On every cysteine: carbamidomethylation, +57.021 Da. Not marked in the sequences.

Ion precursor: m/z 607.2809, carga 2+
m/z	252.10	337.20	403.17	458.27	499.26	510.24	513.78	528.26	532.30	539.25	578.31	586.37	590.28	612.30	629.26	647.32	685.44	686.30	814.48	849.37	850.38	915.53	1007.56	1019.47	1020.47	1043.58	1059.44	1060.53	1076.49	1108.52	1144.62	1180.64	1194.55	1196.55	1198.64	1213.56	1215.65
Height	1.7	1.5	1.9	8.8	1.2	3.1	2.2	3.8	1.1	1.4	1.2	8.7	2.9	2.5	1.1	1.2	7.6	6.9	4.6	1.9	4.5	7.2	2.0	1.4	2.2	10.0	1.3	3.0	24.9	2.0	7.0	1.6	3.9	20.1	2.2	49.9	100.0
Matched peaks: {"y5": 686.30, "y6": 849.37, "y8": 1019.47, "y8(2+)": 510.24, "y9": 1076.49, "b5": 528.26, "y3-NH3": 403.17, "precursor": 1213.56}
Best hit: HGGLYHENMR
ID confidence: 90%
Alternative assignments: none found
Mods: none
Error: +1.2 ppm
Matched intensity: 30%
Backbone bonds with an ion: 4 of 9
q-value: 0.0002
From protein: Complement factor H (CFH, P08603)
Taxon: Homo sapiens
Neutral mass: 1212.547 Da
Order not shown by the fragments: G3-L4, H6-R10

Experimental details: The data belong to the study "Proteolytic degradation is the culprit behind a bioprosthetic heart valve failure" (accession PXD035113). In terms of species, the sample is from Homo sapiens. enzyme=trypsin. MS/MS acquired on maXis.